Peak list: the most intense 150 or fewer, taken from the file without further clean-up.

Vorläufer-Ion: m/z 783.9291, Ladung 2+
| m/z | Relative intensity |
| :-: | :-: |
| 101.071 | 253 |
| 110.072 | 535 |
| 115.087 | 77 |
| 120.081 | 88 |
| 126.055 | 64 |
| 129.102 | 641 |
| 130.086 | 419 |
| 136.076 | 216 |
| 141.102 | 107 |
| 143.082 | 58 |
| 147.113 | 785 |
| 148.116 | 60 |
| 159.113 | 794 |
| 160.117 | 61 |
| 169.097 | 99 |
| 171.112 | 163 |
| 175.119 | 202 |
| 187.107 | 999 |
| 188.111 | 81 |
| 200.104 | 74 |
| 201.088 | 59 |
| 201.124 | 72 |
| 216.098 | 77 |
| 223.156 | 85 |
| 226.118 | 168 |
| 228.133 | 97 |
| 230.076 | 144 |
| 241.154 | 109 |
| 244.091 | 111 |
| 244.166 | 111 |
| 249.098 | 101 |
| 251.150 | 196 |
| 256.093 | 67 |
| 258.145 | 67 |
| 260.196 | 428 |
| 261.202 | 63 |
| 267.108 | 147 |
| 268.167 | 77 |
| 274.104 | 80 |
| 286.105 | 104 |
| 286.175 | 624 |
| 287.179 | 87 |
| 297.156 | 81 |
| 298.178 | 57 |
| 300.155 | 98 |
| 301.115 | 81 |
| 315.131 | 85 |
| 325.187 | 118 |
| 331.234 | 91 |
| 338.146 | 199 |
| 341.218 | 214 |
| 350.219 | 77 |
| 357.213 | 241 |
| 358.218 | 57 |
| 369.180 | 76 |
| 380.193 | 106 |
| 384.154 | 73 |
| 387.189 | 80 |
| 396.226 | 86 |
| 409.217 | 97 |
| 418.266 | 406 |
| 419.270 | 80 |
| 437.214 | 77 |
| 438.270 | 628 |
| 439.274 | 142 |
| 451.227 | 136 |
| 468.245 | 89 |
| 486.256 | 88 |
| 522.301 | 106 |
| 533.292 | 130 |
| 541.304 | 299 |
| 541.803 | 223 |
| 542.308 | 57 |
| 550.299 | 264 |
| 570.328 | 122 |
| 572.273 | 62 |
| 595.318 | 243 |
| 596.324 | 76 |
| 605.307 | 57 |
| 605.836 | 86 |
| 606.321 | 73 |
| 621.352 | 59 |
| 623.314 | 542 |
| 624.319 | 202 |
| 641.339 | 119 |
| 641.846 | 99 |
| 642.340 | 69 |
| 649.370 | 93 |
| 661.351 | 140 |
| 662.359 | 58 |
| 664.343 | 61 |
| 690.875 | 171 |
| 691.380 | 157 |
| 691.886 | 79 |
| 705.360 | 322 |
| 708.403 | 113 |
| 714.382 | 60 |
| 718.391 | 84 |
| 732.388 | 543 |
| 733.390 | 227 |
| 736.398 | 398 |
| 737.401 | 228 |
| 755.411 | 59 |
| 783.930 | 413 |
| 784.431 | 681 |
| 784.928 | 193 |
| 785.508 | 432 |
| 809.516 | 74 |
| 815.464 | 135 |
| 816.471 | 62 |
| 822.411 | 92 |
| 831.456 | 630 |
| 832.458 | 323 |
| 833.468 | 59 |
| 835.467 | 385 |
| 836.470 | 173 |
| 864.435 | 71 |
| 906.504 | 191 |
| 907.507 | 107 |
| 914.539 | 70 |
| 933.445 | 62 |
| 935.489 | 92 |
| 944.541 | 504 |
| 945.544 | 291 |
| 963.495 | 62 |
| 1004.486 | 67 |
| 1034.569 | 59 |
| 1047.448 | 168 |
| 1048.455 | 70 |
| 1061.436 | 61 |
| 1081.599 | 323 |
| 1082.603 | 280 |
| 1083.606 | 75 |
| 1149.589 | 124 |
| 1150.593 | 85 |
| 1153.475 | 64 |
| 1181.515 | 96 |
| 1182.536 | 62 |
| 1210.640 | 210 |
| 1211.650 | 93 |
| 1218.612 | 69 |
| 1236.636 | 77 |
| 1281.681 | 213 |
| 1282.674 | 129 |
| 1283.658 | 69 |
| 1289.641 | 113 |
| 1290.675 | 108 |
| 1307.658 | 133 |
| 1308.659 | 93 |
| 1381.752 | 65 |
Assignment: SVVAEHLVAQDSAIK [near certain]
Modified residues: none | Calculated monoisotopic mass: 1565.8413 Da | Explained intensity: 74% | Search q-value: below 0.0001 | Taxon: Drosophila melanogaster | Precursor neutral mass: 1565.844 Da | Order not fixed by the main ion series: S1-V2
Assigned peaks:
147.113 → y1
260.196 → y2
331.234 → y3
418.266 → y4
533.292 → y5
661.351 → y6
732.388 → y7
831.456 → y8
944.541 → y9
1081.599 → y10
541.304 → y10 2+
1210.640 → y11
1281.681 → y12
641.339 → y12 2+
690.875 → y13 2+
187.107 → b2
286.175 → b3
357.213 → b4
486.256 → b5
623.314 → b6
736.398 → b7
835.467 → b8
906.504 → b9
1034.569 → b10
1149.589 → b11
1307.658 → b13
129.102 → y1-H2O
130.086 → y1-NH3
714.382 → y7-H2O
169.097 → b2-H2O
268.167 → b3-H2O
468.245 → b5-H2O
605.307 → b6-H2O
718.391 → b7-H2O
1218.612 → b12-H2O
1289.641 → b13-H2O
159.113 → a2
595.318 → a6
708.403 → a7
783.930 → precursor 2+
171.112 → int VA
200.104 → int AQ
201.088 → int AE
216.098 → int QD-CO
223.156 → int HL-CO
244.091 → int QD
249.098 → int EH-H2O
251.150 → int HL
256.093 → int DSA-H2O
267.108 → int EH
274.104 → int DSA
300.155 → int VAE
315.131 → int AQD
338.146 → int AEH
350.219 → int HLV
380.193 → int EHL
387.189 → int DSAI
437.214 → int VAEH
451.227 → int AEHL
101.071 → Imm-Q
110.072 → Imm-H
148.116 → y1 M+1
160.117 → a2 M+1
188.111 → b2 M+1
261.202 → y2 M+1
287.179 → b3 M+1
358.218 → b4 M+1
419.270 → y4 M+1
541.803 → y10 2+ M+1
542.308 → y10 2+ M+2
596.324 → a6 M+1
624.319 → b6 M+1
641.846 → y12 2+ M+1
662.359 → y6 M+1
691.380 → y13 2+ M+1
691.886 → y13 2+ M+2
733.390 → y7 M+1
737.401 → b7 M+1
784.431 → precursor 2+ M+1
784.928 → precursor 2+ M+2
832.458 → y8 M+1
833.468 → y8 M+2
836.470 → b8 M+1
907.507 → b9 M+1
945.544 → y9 M+1
1082.603 → y10 M+1
1083.606 → y10 M+2
1150.593 → b11 M+1
1211.650 → y11 M+1
1282.674 → y12 M+1
1308.659 → b13 M+1

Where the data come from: This sample is of Drosophila melanogaster origin. The peptides result from digestion with trypsin. Peptides were fragmented with HCD and the spectra were recorded on Q Exactive.